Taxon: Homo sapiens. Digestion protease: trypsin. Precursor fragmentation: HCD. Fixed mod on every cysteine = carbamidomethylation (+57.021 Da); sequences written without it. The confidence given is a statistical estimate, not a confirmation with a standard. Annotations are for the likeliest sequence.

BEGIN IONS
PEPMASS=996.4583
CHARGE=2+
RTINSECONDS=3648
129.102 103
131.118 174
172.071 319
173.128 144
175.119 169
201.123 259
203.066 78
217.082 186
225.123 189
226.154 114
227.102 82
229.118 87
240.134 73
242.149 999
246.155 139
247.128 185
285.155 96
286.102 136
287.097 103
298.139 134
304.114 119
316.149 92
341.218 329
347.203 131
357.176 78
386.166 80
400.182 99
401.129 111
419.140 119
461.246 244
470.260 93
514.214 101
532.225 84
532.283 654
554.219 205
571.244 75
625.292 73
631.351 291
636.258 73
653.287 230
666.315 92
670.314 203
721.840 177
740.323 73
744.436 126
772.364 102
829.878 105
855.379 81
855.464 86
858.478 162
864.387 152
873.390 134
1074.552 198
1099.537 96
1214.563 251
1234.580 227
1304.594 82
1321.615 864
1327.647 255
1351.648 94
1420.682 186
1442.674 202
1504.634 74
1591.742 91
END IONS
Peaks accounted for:
* 175.119 = y1 +R
* 246.155 = y2 +A
* 347.203 = y3 +T
* 461.246 = y4 +N
* 532.283 = y5 +A
* 631.351 = y6 +V
* 744.436 = y7 +L
* 858.478 = y8 +N
* 1074.552 = y10 +SE
* 1234.580 = y11 +C
* 1321.615 = y12 +S
* 1420.682 = y13 +V
* 1591.742 = y15 +GN
* 172.071 = b2 +GN
* 285.155 = b3 +I
* 400.182 = b4 +D
* 571.244 = b6 +GN
* 670.314 = b7 +V
* 1304.594 = y12-NH3
* 554.219 = b6-NH3
* 653.287 = b7-NH3
* 740.323 = b8-NH3
* 201.123 = internal ID-CO
* 217.082 = internal SE
* 229.118 = internal ID
* 287.097 = internal DGN
* 357.176 = internal ENL
* 386.166 = internal DGNV
Proposed peptide: GNIDGNVSCSENLVANTAR via the M+1 peak [0.85]
Modifications: only the fixed ones; Elemental formula: C78H131N27O32S; Calculated monoisotopic mass: 1989.9174 Da; Protein match: PHD finger protein 3 (PHF3, Q92576); Organism: Homo sapiens; Neutral mass: 1990.902 Da (M+1 peak); Stretches of unproven order: G1-N2, G5-N6, S10-E11